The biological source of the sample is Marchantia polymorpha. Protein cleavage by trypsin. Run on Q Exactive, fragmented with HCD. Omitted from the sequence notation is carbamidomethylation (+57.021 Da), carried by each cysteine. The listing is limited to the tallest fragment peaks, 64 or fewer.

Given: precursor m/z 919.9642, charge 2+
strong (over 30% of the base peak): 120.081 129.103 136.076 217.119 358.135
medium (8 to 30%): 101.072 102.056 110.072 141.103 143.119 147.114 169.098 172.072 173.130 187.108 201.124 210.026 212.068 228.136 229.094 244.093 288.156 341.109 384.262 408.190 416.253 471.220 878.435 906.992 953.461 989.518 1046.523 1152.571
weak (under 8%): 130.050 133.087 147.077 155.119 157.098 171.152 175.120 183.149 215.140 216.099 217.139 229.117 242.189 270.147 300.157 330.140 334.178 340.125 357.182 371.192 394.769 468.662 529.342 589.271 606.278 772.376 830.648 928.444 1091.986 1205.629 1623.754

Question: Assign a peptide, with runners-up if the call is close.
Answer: NGGEIYTFDELALKAPT
Posterior probability: 0.99

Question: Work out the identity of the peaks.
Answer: 217.119: y2; 358.135: b4; 136.076: imm Y; 120.081: imm F; 172.072: b2; 416.253: y4; 288.156: y3; 229.094: b3; 169.098: int. AP; 102.056: y1-H2O; 244.093: int. GGE; 384.262: int. ALKA; 471.220: b5; 212.068: b3-NH3; 141.103: int. AP-CO; 341.109: b4-NH3; 340.125: b4-H2O; 529.342: y5; 242.189: int. LK; 270.147: y3-H2O; 330.140: a4; 300.157: int. GEI

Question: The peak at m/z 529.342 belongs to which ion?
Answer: At m/z 529.342: y5, corresponding to the last 5 residues (LKAPT), charge 1+.

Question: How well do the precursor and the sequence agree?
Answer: With a calculated m/z of 919.9622, the error comes to +2.2 ppm.

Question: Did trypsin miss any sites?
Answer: Total missed: 1 (after K14).